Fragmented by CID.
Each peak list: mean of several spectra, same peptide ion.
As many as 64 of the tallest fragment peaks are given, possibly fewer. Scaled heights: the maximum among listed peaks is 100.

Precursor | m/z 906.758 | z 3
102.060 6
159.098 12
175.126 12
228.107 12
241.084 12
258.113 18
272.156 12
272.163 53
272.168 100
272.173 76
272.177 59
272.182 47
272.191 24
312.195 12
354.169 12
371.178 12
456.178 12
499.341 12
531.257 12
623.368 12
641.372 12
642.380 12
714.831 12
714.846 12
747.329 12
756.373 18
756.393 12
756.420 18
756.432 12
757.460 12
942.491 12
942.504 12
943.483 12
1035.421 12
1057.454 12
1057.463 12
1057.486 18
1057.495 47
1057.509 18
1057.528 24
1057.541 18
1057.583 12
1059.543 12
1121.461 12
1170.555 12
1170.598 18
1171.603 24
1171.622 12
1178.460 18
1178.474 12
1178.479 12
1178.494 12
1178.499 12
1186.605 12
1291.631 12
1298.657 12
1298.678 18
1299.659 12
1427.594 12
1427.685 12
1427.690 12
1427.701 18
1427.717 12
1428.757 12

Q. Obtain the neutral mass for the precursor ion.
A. Applying (m/z − 1.00728) × 3 yields 2717.252 Da.

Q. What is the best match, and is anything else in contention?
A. RGSLLNDWDIQEIGSSEASEGSDPR, probability 0.99

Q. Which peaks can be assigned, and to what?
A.
* 272.173 = y(2)
* 312.195 = b(6)-H2O 2+
* 531.257 = y(5)
* 623.368 = b(6)-H2O
* 641.372 = b(6)
* 747.329 = y(7)
* 756.393 = b(7)
* 942.491 = b(8)
* 943.483 = b(8) isotope
* 1057.509 = b(9)
* 1121.461 = y(11)
* 1170.598 = b(10)
* 1171.603 = b(10) isotope
* 1178.494 = y(12)
* 1298.657 = b(11)
* 1299.659 = b(11) isotope
* 1427.690 = b(12)